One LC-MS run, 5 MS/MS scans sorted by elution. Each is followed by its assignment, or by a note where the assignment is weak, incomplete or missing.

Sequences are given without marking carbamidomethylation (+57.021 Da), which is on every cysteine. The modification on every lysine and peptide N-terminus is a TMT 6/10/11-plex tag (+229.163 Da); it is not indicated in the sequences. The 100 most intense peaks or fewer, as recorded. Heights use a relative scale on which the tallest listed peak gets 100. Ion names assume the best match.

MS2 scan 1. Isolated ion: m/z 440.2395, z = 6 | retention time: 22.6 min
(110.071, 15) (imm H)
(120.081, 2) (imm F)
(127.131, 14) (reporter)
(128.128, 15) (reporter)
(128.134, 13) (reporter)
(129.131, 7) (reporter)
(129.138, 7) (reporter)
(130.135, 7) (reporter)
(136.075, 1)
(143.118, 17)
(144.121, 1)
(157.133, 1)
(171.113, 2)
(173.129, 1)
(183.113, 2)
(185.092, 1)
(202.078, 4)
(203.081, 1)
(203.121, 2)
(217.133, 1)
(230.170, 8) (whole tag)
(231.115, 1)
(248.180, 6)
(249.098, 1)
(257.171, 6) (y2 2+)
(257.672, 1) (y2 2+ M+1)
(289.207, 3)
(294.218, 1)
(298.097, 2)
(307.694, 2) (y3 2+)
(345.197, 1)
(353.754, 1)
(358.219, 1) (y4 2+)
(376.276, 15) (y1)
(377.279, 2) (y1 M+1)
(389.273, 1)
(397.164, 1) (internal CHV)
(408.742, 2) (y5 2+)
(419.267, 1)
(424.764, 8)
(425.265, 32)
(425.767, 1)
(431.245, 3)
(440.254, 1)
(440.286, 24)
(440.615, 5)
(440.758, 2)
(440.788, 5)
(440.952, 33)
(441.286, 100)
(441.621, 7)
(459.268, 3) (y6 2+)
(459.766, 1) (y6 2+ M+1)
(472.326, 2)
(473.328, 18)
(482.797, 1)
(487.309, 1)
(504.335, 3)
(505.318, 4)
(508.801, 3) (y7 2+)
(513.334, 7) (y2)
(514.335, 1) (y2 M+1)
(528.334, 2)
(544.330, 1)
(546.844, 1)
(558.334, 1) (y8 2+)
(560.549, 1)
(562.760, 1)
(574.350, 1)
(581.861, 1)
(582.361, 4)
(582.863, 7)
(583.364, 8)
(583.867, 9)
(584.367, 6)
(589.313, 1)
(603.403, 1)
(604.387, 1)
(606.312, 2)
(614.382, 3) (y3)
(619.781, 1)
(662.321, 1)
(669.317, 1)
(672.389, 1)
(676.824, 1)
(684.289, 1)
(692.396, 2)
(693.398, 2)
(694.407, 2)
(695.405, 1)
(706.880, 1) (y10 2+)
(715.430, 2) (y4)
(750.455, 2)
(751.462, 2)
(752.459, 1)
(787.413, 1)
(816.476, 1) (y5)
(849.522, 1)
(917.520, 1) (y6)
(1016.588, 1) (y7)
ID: GLLNSPFEHCHVVTTTTHK
Match probability: 99%

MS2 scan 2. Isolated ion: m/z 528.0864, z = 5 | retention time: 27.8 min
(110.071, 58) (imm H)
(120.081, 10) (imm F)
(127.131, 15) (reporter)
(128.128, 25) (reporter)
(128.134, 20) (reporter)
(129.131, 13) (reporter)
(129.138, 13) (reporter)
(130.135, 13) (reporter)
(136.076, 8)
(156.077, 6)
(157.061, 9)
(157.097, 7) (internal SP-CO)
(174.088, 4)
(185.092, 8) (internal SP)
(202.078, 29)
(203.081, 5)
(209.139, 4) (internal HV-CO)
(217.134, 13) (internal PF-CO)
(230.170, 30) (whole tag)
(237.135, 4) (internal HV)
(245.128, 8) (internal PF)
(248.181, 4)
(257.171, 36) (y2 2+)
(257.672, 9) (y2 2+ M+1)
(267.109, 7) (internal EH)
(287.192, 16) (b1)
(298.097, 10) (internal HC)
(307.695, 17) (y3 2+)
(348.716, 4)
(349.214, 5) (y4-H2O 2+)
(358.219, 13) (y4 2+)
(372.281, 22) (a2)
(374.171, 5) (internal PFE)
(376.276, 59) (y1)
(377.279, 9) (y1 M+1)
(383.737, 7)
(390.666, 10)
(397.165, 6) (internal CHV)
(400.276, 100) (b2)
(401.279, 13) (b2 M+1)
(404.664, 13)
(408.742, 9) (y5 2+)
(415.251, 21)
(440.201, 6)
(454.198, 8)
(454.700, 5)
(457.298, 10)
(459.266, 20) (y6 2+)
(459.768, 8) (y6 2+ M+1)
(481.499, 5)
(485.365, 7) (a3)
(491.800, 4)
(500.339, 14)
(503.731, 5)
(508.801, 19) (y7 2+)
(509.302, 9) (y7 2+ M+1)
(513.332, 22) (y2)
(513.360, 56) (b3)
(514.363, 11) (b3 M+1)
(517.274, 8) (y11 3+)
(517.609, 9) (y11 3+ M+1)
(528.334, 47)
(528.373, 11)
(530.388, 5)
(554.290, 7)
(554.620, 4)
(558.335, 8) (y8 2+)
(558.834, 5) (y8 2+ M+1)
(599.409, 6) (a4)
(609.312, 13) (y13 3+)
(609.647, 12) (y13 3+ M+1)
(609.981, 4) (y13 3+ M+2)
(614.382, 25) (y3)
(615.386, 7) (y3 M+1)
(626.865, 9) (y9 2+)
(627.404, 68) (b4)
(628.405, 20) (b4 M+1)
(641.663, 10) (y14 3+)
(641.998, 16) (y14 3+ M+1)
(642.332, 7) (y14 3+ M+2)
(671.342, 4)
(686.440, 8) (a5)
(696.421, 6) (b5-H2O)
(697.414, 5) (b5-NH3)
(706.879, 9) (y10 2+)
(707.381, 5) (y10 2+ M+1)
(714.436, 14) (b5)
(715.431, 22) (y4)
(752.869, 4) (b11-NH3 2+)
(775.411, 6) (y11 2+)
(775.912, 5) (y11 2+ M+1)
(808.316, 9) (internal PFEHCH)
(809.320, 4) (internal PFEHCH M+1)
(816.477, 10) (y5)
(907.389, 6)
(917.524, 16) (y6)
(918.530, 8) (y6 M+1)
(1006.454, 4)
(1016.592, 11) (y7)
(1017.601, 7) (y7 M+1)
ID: GLLNSPFEHCHVVTTTTHK
Match probability: 99%

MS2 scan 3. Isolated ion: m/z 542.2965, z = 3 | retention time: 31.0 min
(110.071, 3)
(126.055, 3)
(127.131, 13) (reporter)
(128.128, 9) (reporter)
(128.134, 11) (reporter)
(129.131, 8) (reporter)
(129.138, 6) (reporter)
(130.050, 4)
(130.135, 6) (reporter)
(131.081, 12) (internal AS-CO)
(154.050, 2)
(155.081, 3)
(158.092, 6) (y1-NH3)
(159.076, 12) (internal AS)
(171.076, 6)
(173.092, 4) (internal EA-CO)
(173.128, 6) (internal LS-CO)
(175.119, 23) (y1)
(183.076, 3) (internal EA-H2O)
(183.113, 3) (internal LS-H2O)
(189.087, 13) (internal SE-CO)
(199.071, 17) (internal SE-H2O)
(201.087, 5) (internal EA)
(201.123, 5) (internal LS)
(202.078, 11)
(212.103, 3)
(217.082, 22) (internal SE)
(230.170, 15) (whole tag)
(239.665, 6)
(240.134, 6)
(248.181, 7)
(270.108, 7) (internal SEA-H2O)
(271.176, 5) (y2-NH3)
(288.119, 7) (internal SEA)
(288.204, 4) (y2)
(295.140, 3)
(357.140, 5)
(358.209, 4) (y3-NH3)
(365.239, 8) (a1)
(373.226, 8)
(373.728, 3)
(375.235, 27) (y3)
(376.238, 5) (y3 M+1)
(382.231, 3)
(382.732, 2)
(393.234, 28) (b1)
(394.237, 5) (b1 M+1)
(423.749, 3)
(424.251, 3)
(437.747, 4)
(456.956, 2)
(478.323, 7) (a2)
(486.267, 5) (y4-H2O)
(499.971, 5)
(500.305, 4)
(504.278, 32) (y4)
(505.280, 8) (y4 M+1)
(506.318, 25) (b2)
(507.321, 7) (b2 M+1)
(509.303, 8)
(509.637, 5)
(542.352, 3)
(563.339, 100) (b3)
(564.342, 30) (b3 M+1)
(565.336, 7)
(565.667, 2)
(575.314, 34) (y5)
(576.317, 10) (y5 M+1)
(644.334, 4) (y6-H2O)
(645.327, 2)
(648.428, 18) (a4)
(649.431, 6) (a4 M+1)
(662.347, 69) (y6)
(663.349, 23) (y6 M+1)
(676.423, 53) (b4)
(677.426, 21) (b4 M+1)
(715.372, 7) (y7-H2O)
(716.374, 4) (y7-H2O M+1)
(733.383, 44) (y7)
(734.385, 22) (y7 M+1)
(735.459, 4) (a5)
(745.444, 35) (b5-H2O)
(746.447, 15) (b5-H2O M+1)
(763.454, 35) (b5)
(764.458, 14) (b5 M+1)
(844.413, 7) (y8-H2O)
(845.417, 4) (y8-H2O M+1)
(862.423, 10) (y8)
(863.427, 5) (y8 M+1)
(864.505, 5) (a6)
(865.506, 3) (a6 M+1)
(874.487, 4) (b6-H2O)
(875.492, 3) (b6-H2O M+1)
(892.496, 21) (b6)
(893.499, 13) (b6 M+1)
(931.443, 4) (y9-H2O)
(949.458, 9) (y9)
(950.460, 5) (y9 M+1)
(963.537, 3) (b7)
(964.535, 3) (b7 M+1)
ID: YLGLSEASAESIR
Match probability: 50%
Alternatives: YIGLSEASAESLR (confidence 50%)
Leucine and isoleucine cannot be told apart here.

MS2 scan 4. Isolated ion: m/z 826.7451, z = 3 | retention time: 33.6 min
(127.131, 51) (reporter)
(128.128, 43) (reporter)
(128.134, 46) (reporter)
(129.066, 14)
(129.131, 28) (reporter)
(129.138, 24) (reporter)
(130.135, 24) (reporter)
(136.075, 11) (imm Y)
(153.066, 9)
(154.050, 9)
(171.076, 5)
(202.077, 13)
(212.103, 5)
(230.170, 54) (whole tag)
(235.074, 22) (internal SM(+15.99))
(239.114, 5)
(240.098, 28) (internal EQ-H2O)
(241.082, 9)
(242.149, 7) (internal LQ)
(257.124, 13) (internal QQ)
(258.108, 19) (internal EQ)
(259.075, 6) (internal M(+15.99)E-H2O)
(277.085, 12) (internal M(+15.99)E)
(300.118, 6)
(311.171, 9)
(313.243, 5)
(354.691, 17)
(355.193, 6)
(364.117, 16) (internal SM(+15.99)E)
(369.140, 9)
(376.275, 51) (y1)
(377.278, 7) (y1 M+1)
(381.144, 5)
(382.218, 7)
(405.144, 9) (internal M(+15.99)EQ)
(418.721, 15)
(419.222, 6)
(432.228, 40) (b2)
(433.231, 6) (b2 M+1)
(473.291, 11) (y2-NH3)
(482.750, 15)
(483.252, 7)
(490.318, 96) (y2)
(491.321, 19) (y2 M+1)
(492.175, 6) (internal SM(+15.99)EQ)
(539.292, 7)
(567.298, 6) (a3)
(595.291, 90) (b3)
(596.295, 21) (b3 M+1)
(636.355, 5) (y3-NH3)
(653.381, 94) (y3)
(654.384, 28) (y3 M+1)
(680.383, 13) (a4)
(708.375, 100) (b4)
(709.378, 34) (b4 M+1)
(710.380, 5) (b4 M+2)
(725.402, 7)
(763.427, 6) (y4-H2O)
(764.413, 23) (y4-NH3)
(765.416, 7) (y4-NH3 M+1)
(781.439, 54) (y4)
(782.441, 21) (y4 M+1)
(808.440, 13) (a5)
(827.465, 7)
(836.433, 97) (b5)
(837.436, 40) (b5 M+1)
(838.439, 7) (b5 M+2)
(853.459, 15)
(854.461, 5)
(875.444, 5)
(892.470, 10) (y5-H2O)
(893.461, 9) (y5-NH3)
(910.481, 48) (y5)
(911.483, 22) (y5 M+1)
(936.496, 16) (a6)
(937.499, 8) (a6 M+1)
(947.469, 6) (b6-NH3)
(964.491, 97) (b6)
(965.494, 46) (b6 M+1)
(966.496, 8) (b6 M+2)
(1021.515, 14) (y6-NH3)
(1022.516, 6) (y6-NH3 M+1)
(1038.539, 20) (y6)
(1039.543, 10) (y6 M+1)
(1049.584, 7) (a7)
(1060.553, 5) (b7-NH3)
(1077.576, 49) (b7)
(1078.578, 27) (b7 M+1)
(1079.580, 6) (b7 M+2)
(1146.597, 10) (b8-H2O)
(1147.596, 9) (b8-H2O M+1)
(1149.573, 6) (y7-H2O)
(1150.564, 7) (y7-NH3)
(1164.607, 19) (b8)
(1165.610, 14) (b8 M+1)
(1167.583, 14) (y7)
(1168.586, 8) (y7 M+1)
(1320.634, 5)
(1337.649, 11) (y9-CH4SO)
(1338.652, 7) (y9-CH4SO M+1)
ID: SDYLQQLSM(+15.99)EQEQYNK
Match probability: 99%

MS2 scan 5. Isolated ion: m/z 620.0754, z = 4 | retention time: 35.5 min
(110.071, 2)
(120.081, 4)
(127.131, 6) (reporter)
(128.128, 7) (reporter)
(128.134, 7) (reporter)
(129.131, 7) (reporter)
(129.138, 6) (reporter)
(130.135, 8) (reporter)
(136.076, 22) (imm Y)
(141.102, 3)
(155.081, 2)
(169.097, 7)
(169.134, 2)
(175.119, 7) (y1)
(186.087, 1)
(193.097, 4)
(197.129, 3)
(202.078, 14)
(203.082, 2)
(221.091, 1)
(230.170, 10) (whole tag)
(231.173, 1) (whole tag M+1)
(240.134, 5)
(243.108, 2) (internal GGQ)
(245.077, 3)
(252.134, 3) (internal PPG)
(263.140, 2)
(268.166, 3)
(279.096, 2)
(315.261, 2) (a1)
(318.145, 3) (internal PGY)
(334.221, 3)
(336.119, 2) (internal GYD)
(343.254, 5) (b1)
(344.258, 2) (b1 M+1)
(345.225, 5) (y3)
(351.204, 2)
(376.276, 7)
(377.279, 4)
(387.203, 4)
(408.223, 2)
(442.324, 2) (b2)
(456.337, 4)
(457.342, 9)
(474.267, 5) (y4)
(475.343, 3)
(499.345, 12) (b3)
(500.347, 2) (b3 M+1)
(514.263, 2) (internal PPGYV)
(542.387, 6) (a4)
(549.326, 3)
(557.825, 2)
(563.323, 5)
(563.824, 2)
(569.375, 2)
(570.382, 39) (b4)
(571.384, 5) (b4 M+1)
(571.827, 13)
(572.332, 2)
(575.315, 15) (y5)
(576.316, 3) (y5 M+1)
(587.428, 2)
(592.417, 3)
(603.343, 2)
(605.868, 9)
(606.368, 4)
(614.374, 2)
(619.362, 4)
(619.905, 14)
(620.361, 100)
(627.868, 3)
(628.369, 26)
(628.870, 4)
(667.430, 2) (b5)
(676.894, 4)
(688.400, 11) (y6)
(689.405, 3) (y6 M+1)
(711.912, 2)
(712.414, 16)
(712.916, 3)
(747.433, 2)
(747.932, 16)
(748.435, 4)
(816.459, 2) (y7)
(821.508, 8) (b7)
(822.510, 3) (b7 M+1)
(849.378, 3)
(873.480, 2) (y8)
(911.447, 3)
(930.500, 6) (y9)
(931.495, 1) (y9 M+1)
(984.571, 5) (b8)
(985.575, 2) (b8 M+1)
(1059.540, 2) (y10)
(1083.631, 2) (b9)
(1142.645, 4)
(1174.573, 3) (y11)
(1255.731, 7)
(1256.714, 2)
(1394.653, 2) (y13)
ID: LVGAPPGYVGYDEGGQLTEAVR
Match probability: 99%

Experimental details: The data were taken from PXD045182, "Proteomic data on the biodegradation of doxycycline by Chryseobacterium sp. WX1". This one is from Chryseobacterium sp. P567. Sample conditions: strain: WX1; material: cells; time: 24 h; medium: doxycycline degradation medium. Digestion was done with trypsin. MS instrument: Orbitrap Exploris 480 | fragmentation: HCD.